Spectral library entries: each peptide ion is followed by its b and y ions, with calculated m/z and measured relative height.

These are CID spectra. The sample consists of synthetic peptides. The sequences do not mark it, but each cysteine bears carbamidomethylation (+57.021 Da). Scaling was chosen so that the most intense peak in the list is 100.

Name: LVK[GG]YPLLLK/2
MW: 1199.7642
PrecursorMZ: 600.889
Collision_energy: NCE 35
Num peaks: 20
213.160 6 b2
243.686 2 y4^2
260.197 7 y2
373.281 4 y3
373.744 3 y6^2
414.753 1 b6^2
455.298 30 b3
471.295 7 b7^2
486.365 4 y4
494.813 100 y7^2
527.837 5 b8^2
544.347 60 y8^2
583.418 68 y5
618.361 9 b4
715.414 4 b5
746.481 42 y6
828.498 5 b6
941.582 10 b7
988.619 37 y7
1054.666 9 b8

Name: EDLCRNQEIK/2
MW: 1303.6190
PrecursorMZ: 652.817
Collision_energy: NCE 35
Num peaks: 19
245.077 1 b2
260.197 13 y2
389.239 2 y3
458.701 2 b7^2
474.240 3 y7^2
517.298 2 y4
518.192 2 b4
523.222 8 b8^2
530.782 100 y8^2
579.764 5 b9^2
588.296 18 y9^2
631.341 13 y5
674.293 4 b5
787.442 3 y6
788.336 5 b6
916.394 8 b7
947.473 2 y7
1045.437 57 b8
1158.521 27 b9

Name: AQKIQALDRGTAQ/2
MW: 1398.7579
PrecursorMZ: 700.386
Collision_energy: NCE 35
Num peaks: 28
200.103 2 b2
218.114 2 y2
328.198 11 b3
376.183 4 y4
380.701 1 y7^2
441.282 51 b4
512.799 6 b9^2
532.284 43 y5
536.791 9 y10^2
541.309 1 b10^2
569.341 21 b5
591.833 27 b11^2
600.838 100 y11^2
627.352 69 b12^2
640.378 16 b6
647.311 34 y6
664.868 12 y12^2
753.462 13 b7
760.395 29 y7
831.432 53 y8
868.489 33 b8
959.490 87 y9
1024.590 11 b9
1072.575 72 y10
1081.611 4 b10
1182.659 12 b11
1200.670 16 y11
1253.696 15 b12

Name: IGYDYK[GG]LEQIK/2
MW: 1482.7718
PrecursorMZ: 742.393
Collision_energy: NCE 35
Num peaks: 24
260.197 12 y2
334.176 7 b3
388.255 21 y3
436.764 2 y6^2
449.203 32 b4
484.248 2 b7^2
517.298 55 y4
518.295 32 y7^2
575.809 14 y8^2
612.266 17 b5
630.382 85 y5
657.340 84 y9^2
669.340 2 b10^2
685.851 100 y10^2
854.404 47 b6
872.520 61 y6
967.488 38 b7
1035.583 67 y7
1096.531 30 b8
1150.610 47 y8
1224.589 25 b9
1313.674 4 y9
1337.674 31 b10
1370.695 6 y10

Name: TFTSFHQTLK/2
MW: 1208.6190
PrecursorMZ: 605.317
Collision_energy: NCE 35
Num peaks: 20
249.123 18 b2
260.197 3 y2
313.685 2 y5^2
350.171 6 b3
361.245 7 y3
387.219 5 y6^2
430.735 3 y7^2
437.203 2 b4
481.259 100 y8^2
489.303 18 y4
554.793 19 y9^2
584.271 6 b5
626.362 38 y5
721.330 13 b6
773.430 24 y6
849.389 8 b7
860.462 42 y7
950.437 6 b8
961.510 81 y8
1063.521 13 b9